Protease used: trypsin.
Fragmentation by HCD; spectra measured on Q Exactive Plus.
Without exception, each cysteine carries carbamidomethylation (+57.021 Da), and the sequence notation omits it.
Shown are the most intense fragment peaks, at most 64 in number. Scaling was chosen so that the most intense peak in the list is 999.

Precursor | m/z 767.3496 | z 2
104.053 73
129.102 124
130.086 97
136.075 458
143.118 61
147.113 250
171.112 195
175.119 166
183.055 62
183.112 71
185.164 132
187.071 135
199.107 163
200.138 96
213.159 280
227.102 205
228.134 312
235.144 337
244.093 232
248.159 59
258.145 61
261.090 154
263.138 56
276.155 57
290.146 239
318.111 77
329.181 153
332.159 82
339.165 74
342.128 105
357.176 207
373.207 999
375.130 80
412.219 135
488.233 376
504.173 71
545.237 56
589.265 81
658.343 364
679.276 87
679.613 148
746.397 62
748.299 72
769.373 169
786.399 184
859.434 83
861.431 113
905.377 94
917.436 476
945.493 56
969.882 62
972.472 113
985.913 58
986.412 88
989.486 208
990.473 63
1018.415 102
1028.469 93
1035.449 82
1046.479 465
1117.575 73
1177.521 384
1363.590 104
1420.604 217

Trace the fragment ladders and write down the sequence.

In neutral form, the 2+ precursor at m/z 767.3496 has a mass of 1532.685 Da.

y series from the C-terminal end, starting value H2O + H+ (19.018):
y1 147.113: +128.095 = K
y2 276.155: +129.042 = E
y3 373.207: +97.052 = P
y4 488.233: +115.026 = D
y6 658.343: +170.110 = maybe A + V, or G + L/I; order not shown
y7 786.399: +128.056 = Q
y8 917.436: +131.037 = M
y10 1177.521: +260.085 = maybe E + M; order not shown
y(n) 1363.590: +186.069 = maybe W, or A + D, or E + G; order not shown
y(n) 1420.604: +57.014 = G
From the last y ion up to MH+: 113.09 = L/I

b ladder from the N-terminus, baseline proton = 1.007:
b2 171.112: +170.105 = maybe A + V, or G + L/I; order not shown
b3 228.134: +57.022 = G
b4 357.176: +129.042 = E
b(n) 748.299: +391.123 = residues left unassigned

The steps fix LGGE<260.085>MQ<170.110>DPEK, where a mass stands for residues that they leave open. Read L as L or I.

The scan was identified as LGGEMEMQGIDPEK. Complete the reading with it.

260.085 = ME (calculated 260.083)
170.110 = GI (calculated 170.106)
The whole peptide comes to 1532.685 Da, against 1532.685 measured.

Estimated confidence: 99%
Fragment assignments:
* 147.113 = y1
* 276.155 = y2
* 373.207 = y3
* 488.233 = y4
* 658.343 = y6
* 786.399 = y7
* 917.436 = y8
* 1177.521 = y10
* 589.265 = y10++
* 1363.590 = y12
* 1420.604 = y13
* 171.112 = b2
* 228.134 = b3
* 357.176 = b4
* 748.299 = b7
* 129.102 = y1-H2O
* 130.086 = y1-NH3
* 258.145 = y2-H2O
* 769.373 = y7-NH3
* 339.165 = b4-H2O
* 143.118 = a2
* 200.138 = a3
* 329.181 = a4
* 187.071 = int. GE
* 199.107 = int. PE-CO
* 227.102 = int. PE
* 244.093 = int. GGE
* 261.090 = int. EM
* 318.111 = int. GEM
* 342.128 = int. DPE
* 375.130 = int. GGEM
* 104.053 = imm. M